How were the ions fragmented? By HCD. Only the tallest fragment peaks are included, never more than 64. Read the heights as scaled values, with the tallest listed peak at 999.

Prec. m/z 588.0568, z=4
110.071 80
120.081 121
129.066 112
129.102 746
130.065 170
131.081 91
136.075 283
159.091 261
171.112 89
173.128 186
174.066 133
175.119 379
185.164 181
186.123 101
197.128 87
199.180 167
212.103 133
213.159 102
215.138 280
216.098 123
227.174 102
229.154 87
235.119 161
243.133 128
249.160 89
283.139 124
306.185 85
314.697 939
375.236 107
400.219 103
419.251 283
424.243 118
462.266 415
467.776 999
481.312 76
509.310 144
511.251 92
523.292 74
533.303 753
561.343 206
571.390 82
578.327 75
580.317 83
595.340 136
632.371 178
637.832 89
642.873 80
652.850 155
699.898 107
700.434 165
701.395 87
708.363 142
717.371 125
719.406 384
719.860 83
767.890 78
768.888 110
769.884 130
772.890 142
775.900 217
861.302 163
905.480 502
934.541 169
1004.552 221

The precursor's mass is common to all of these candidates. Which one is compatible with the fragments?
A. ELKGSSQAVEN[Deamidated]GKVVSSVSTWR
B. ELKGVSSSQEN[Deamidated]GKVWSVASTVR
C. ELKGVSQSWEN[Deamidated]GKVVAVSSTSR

B - ELKGVSSSQEN[Deamidated]GKVWSVASTVR.

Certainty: very strong
Peak assignments: y1 = 175.12, y3 = 375.24, y4 = 462.27, y5 = 533.30, y6 = 632.37, y7 = 719.41, y8 = 905.48, y9 = 1004.55, y11^2 = 595.34, y12^2 = 652.85, y13^2 = 717.37, b2 = 243.13, y13-H2O^2 = 708.36, y14-NH3^2 = 772.89, b5-H2O = 509.31, a2 = 215.14, N[Deamidated]GKV internal = 400.22, immonium W = 159.09